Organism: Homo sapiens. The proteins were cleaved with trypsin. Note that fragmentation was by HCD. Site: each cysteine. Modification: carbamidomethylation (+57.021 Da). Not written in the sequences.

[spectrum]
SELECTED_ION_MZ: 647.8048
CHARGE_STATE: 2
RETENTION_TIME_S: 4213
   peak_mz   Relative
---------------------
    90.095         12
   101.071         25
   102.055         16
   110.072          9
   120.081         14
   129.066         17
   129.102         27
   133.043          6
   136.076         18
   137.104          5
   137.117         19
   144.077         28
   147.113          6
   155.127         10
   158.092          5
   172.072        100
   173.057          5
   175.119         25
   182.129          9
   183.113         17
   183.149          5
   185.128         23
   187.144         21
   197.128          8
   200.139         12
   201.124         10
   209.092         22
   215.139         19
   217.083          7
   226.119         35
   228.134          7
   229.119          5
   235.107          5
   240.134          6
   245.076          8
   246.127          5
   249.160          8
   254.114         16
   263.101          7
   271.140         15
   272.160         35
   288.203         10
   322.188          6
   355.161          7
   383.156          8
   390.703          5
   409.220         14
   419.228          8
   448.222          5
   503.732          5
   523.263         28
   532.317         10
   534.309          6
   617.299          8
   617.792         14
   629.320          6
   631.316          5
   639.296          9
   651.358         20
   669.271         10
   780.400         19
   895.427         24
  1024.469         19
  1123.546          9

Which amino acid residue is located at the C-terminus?
The residue is arginine (R).

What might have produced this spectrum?
[Carbamyl]-QVEDEKNSFR
Posterior probability: 99%

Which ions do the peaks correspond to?
175.119 → y1
322.188 → y2
409.220 → y3
523.263 → y4
651.358 → y5
780.400 → y6
390.703 → y6²⁺
895.427 → y7
448.222 → y7²⁺
1024.469 → y8
1123.546 → y9
172.072 → b1
271.140 → b2
158.092 → y1-NH3
503.732 → y8-H2O²⁺
254.114 → b2-NH3
383.156 → b3-NH3
144.077 → a1
639.296 → p-NH3²⁺
201.124 → internal VE-CO
217.083 → internal ED-CO
229.119 → internal VE
235.107 → internal SF
245.076 → internal ED
101.071 → immonium Q
102.055 → immonium E
120.081 → immonium F